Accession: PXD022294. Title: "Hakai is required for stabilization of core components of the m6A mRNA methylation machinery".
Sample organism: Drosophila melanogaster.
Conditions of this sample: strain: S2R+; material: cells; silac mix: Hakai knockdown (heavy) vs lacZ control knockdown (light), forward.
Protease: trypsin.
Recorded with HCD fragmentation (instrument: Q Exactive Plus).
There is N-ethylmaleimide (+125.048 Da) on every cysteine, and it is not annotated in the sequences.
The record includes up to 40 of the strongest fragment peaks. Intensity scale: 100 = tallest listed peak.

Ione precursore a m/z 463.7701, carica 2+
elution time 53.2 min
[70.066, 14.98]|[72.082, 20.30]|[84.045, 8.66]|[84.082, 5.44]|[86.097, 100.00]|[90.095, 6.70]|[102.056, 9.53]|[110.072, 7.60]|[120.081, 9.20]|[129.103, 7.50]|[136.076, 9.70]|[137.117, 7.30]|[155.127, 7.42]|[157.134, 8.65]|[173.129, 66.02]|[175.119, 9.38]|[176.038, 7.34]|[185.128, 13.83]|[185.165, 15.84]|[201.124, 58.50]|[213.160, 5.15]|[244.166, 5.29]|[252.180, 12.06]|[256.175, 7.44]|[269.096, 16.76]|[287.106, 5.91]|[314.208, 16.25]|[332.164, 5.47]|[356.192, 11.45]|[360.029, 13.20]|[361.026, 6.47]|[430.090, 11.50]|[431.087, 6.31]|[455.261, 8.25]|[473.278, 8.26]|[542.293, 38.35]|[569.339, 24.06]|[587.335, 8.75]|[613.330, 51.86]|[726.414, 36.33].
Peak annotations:
185.128,y1 +R[Label:13C(6)15N(4)]
356.192,y3 +GN
455.261,y4 +V
542.293,y5 +S
613.330,y6 +A
726.414,y7 +L
201.124,b2 +SL
314.208,b3 +L
173.129,a2
72.082,Imm-V
86.097,Imm-L/I
Best match: SLLASVGNR[Label:13C(6)15N(4)] 99%
Modified residues: a heavy SILAC label on R9; Formula: C32[13C]6H69N9[15N]4O13; Calculated monoisotopic mass: 925.5220 Da; Cleavages seen: 6 of 8; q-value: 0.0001; Order taken from the database: S1-L2, G7-N8